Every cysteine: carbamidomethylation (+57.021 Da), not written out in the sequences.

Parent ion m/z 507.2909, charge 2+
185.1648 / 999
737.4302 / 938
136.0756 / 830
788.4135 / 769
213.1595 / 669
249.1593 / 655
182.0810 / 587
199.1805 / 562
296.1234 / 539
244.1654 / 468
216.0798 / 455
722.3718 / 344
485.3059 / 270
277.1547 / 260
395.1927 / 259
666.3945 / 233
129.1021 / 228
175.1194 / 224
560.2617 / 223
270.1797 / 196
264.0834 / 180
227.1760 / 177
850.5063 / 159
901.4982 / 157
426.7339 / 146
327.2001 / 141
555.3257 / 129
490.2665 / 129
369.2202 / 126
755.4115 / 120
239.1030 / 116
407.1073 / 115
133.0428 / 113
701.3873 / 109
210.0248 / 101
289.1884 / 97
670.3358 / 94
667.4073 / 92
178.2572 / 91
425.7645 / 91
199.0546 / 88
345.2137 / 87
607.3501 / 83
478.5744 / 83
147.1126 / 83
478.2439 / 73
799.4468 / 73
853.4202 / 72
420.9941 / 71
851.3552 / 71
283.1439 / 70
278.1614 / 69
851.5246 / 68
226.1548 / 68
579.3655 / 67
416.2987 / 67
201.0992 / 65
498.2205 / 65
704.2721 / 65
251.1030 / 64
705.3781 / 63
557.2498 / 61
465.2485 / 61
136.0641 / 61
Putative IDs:
- YLASYLKR | 0.99
Formula: C48H76N12O12
Backbone bonds with an ion: 6 of 7
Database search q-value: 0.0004
Observed mass: 1012.567 Da
Residues the ladder does not order: L6-K7
Peak identities: 175.1194 (y1), 416.2987 (y3), 579.3655 (y4), 666.3945 (y5), 737.4302 (y6), 369.2202 (y6 2+), 850.5063 (y7), 425.7645 (y7 2+), 277.1547 (b2), 249.1593 (a2), 136.0756 (imm. Y)
Probably co-isolated: LLSTDPVAAK, charge 2, m/z 507.79; its peaks: 147.1126 (y1), 227.1760 (b2), 289.1884 (y3), 485.3059 (y5), 701.3873 (y7), 788.4135 (y8), 901.4982 (y9)

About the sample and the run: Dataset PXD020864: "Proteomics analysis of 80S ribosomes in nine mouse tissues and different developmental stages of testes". Sample origin: Mus musculus. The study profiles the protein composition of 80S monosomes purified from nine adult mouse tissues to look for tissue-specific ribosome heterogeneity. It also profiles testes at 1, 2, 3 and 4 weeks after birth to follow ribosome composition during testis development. Recorded for this sample: material: kidney; time: adult; extract: 80S ribosome (monosome) proteins. Proteins were cut into peptides with trypsin. Instrument: Orbitrap Fusion Lumos, HCD.